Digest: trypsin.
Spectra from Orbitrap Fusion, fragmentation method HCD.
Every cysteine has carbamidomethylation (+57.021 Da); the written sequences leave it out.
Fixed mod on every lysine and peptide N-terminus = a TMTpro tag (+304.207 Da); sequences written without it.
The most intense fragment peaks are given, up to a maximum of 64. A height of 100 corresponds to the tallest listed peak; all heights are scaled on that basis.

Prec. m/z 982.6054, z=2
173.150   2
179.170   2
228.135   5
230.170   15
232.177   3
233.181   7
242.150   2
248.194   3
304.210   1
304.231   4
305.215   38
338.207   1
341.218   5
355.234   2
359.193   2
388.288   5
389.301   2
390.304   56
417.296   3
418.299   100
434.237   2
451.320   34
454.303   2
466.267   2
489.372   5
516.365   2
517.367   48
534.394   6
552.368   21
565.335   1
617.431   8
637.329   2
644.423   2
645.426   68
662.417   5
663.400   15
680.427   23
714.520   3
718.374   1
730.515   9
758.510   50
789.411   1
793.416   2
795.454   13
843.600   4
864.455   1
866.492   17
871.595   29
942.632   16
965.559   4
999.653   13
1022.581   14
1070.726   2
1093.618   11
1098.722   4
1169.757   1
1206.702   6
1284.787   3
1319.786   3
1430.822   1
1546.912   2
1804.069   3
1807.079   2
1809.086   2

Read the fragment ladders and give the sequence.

For precursor m/z 982.6054 and charge 2+: neutral mass 1963.196 Da.

Beginning at water plus a proton (19.018), read the y ions from the C-terminus:
y1 451.320: +432.302 = K(+304.21)
y2 552.368: +101.048 = T
y3 680.427: +128.059 = Q
y4 795.454: +115.027 = D
y5 866.492: +71.038 = A
y6 965.559: +99.067 = V
y7 1022.581: +57.022 = G
y8 1093.618: +71.037 = A
y9 1206.702: +113.084 = L/I
y10 1319.786: +113.084 = L/I
y12 1546.912: +227.126 = possibly A + R, or L/I + N, or Q + V (order not shown)
From the last y ion to the whole peptide (MH+): 417.29 = L/I with the terminal +304.21

The b ions, taken from the N-terminus, build up from a proton (1.007):
b1 418.299: +417.292 = L/I with the terminal +304.21
b2 517.367: +99.068 = V
b3 645.426: +128.059 = Q
b4 758.510: +113.084 = L/I
b5 871.595: +113.085 = L/I
b6 942.632: +71.037 = A
b7 999.653: +57.021 = G
b8 1098.722: +99.069 = V
b9 1169.757: +71.035 = A
b10 1284.787: +115.030 = D
Mass difference, last b ion to MH+ minus H2O: 661.41 = an unresolved gap

The peptide that matches is IVQLLAGVADQTK, with a calculated mass of 1963.196 Da. The masses do not tell L from I, so that choice is not read from the ladders.

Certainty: confident
Fragment matches:
228.135: internal-VQ
242.150: internal-QL
305.215: tag ion
341.218: internal-VQL
355.234: internal-QLL
390.304: a1
418.299: b1
451.320: y1
454.303: internal-VQLL
489.372: a2
517.367: b2
552.368: y2
617.431: a3
645.426: b3
662.417: y3-H2O
663.400: y3-NH3
680.427: y3
730.515: a4
758.510: b4
795.454: y4
843.600: a5
866.492: y5
871.595: b5
942.632: b6
965.559: y6
999.653: b7
1022.581: y7
1070.726: a8
1093.618: y8
1098.722: b8
1169.757: b9
1206.702: y9
1284.787: b10
1319.786: y10
1430.822: y11-NH3
1546.912: y12